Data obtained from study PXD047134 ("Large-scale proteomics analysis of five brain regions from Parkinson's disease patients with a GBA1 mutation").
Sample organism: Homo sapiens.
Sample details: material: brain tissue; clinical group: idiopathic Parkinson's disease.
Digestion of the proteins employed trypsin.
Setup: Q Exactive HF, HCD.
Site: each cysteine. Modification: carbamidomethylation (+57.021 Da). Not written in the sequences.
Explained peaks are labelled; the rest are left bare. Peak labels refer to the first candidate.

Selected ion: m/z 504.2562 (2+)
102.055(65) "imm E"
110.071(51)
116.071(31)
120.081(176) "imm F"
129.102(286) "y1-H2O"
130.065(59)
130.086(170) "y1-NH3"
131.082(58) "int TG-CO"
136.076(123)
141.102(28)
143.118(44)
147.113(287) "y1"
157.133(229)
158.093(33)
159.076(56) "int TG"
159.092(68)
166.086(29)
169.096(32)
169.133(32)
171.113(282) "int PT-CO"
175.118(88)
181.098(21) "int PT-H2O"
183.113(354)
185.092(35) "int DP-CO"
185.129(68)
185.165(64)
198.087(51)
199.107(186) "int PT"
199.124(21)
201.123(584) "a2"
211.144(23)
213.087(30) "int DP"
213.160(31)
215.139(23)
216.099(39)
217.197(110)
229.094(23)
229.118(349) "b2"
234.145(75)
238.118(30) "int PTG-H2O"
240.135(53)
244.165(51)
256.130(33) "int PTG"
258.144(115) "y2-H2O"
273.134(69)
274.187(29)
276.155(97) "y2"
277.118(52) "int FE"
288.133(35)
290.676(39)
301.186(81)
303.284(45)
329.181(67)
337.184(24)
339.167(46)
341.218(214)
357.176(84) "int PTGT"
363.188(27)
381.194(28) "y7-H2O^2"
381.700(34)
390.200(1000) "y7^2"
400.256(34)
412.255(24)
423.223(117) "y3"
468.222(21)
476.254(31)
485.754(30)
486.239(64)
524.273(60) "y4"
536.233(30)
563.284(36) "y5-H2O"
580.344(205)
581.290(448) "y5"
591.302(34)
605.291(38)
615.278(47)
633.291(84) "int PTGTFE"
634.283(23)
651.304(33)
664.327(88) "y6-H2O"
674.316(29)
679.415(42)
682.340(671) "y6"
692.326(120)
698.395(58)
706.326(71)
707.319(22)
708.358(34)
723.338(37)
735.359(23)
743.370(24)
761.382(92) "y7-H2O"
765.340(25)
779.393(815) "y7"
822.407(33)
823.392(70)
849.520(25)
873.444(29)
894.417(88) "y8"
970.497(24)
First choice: LDPTGTFEK (confidence 0.99)
Elemental formula: C45H70N10O16; Calculated mass: 1006.4971 Da; Cleavages seen: 8 of 8; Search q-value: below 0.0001; Protein match: 2,4-dienoyl-CoA reductase [(3E)-enoyl-CoA-producing], mitochondrial (DECR1, Q16698); Protein's organism: Homo sapiens; Precursor neutral mass: 1006.498 Da